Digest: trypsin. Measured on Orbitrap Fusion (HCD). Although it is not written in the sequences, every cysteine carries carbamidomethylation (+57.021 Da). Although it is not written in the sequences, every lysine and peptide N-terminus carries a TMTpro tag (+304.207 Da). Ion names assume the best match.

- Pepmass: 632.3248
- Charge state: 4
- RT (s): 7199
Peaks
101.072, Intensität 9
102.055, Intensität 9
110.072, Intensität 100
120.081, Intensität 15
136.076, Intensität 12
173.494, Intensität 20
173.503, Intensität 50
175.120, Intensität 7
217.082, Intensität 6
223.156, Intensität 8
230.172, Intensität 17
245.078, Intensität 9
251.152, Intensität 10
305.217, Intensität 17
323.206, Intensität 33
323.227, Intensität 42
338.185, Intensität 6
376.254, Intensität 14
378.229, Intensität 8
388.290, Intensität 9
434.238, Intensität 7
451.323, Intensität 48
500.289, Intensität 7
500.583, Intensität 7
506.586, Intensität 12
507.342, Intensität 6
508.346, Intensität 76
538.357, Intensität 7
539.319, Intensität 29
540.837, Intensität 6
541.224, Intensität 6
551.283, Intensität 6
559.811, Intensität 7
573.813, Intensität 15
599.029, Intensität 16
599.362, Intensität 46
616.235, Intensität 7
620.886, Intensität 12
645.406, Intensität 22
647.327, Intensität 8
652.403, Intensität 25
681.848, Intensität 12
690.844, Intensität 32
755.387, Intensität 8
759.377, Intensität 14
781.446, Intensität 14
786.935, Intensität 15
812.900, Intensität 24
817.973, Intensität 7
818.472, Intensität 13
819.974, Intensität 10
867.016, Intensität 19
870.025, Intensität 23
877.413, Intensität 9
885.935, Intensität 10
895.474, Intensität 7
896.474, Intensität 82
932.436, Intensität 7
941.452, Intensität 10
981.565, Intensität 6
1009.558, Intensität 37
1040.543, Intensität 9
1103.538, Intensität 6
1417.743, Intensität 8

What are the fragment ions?
101.072 imm Q, 102.055 imm E, 110.072 imm H, 120.081 imm F, 136.076 imm Y, 217.082 internal SE, 223.156 internal LH-CO, 245.078 internal ED, 251.152 internal LH, 305.217 cleaved tag, 323.206 y3++, 338.185 internal LHS, 376.254 b1, 451.323 y1, 506.586 y10+++, 508.346 y2, 539.319 b2, 573.813 b7++, 645.406 y3, 647.327 y8++, 652.403 b3, 681.848 b9++, 690.844 y9++, 755.387 b10++, 759.377 y10++, 781.446 b4, 812.900 b11++, 896.474 b5, 941.452 b13++, 981.565 a6, 1009.558 b6

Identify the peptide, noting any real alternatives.
AYLEDLHSEFDEQHGK [99%]

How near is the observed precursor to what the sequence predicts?
Error +0.7 ppm vs. calculated m/z 632.3244.

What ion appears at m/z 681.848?
The annotation at m/z 681.848 is b9++, which stands for the first 9 residues (AYLEDLHSE), charge 2+.

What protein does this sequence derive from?
Vesicle-trafficking protein SEC22b (Sec22b, O08547), residues 86 to 101.

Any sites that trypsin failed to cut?
None present.